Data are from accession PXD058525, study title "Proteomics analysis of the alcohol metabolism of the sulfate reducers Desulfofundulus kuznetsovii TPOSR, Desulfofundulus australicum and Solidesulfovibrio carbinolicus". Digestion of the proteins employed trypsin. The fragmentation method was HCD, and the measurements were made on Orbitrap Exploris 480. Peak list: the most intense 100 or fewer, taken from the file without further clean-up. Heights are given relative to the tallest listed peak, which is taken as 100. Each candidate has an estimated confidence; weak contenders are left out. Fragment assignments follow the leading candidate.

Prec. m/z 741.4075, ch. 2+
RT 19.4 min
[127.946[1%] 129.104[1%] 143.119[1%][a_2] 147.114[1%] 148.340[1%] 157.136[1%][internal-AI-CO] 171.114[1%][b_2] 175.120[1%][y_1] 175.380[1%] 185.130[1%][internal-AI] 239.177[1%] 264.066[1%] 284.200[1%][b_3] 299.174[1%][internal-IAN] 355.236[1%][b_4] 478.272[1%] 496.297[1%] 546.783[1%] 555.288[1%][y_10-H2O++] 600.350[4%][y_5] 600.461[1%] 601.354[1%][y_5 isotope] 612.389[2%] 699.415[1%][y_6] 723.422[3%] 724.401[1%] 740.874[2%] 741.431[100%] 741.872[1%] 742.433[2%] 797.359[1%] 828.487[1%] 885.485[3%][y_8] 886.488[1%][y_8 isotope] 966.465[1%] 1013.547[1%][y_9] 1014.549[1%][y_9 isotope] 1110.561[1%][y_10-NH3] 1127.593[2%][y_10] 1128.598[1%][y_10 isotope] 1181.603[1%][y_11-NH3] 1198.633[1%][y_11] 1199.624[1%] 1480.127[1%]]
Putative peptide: VAIANQGEVPQSIR (90%)
Chemical formula: C63H108N20O21; Error: +0.4 ppm; Matched intensity: 15%; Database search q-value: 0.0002; From protein: histidine kinase (C3Y92_17790, A0A4P6HNZ9)